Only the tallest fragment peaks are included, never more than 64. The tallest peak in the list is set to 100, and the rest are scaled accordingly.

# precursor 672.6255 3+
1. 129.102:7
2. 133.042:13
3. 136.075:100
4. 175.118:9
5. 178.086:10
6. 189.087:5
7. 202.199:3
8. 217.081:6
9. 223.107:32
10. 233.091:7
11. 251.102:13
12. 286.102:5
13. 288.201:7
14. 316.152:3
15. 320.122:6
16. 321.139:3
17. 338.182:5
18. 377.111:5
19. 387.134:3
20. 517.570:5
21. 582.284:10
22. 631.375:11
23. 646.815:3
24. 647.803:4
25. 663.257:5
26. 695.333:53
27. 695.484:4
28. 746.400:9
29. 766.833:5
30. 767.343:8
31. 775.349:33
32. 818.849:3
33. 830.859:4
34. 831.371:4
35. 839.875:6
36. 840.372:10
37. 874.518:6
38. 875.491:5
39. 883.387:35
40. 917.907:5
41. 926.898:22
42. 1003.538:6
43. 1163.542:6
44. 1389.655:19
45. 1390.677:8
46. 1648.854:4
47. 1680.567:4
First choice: YSSEC[Carbamidomethyl]PEC[Carbamidomethyl]EKDTELIR (confidence 99%)
PTMs: carbamidomethylation on C5 and carbamidomethylation on C8
Formula: C82H130N22O33S2
Share of listed intensity explained: 81%
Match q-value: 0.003
From protein: Vitellogenin-2 (vit-2, P05690)
Residues: 221-236
Observed mass: 2014.855 Da
Residues the ladder does not order: E9-K10, T12-L14
Ions assigned: 175.118 y1+; 288.201 y2+; 631.375 y5+; 746.400 y6+; 1003.538 y8+; 582.284 y9++; 646.815 y10++; 1389.655 y11+; 695.333 y11++; 775.349 y12++; 839.875 y13++; 883.387 y14++; 926.898 y15++; 251.102 b2+; 766.833 y12-NH3++; 830.859 y13-H2O++; 233.091 b2-H2O+; 320.122 b3-H2O+; 223.107 a2+; 189.087 int SE-CO; 217.081 int SE; 377.111 int SEC[Carbamidomethyl]; 387.134 int EC[Carbamidomethyl]P; 133.042 imm(C(cam)); 136.075 imm(Y); 840.372 y13++ isotope

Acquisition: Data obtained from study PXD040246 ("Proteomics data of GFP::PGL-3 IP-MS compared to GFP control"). The sample is from Caenorhabditis elegans. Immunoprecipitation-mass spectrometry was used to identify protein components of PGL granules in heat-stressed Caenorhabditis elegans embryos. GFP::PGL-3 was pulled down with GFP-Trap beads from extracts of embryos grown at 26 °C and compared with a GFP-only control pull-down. Digestion: trypsin. Instrument used: Orbitrap Exploris 480. Fragmentation used: HCD.